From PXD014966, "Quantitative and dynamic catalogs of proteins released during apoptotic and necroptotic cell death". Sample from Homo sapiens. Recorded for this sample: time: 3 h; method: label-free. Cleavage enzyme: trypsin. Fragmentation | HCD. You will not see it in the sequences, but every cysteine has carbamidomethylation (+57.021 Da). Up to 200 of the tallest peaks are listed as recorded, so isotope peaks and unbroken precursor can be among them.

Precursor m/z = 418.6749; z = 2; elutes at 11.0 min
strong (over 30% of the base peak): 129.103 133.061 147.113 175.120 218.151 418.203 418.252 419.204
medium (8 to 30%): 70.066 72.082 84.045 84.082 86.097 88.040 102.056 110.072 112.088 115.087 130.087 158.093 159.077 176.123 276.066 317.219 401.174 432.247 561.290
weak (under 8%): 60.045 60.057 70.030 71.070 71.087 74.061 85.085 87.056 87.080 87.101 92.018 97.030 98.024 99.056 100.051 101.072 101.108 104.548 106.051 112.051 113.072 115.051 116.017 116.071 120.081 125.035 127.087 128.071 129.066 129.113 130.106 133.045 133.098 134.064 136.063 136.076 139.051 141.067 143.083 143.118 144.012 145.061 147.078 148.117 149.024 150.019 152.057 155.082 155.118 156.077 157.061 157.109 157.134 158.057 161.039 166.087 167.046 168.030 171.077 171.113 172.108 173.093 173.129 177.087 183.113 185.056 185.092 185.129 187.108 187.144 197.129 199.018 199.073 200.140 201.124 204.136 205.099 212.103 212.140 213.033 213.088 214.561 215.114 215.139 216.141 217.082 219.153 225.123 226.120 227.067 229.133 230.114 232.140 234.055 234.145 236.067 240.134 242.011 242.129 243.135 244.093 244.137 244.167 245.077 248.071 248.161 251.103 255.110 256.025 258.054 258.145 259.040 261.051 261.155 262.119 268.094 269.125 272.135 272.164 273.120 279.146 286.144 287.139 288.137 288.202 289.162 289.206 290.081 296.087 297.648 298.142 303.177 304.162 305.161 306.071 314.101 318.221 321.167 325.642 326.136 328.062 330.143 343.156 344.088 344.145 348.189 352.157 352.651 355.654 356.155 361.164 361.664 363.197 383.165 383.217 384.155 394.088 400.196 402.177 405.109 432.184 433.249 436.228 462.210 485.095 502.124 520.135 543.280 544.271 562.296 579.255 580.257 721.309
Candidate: DCEDVAK
Assignment confidence: confident
Molecular formula: C32H53N9O15S; Monoisotopic mass: 835.3382 Da; Protein's organism: Homo sapiens; Order not fixed by the main ion series: none
Fragment ions: 147.113 is y1, 218.151 is y2, 129.103 is y1-H2O, 88.040 is a1, 84.082 is K-NH3 immonium, 130.087 is y1-NH3, 561.290 is y5, 432.247 is y4, 72.082 is V immonium, 317.219 is y3, 276.066 is b2, 102.056 is E immonium, 84.045 is E-H2O immonium, 248.071 is a2, 543.280 is y5-H2O, 200.140 is y2-H2O, 133.045 is C(cam) immonium, 201.124 is y2-NH3, 361.164 is y6++, 344.145 is internal EDV, 405.109 is b3, 562.296 is y5 isotope, 352.157 is y6-H2O++, 326.136 is internal EDV-H2O, 520.135 is b4, 433.249 is y4 isotope, 352.651 is y6-NH3++, 219.153 is y2 isotope, 101.108 is K immonium, 148.117 is y1 isotope, 130.106 is y1-H2O isotope, 318.221 is y3 isotope, 361.664 is y6++ isotope, 85.085 is K-NH3 immonium isotope, 502.124 is b4-H2O, 258.054 is b2-H2O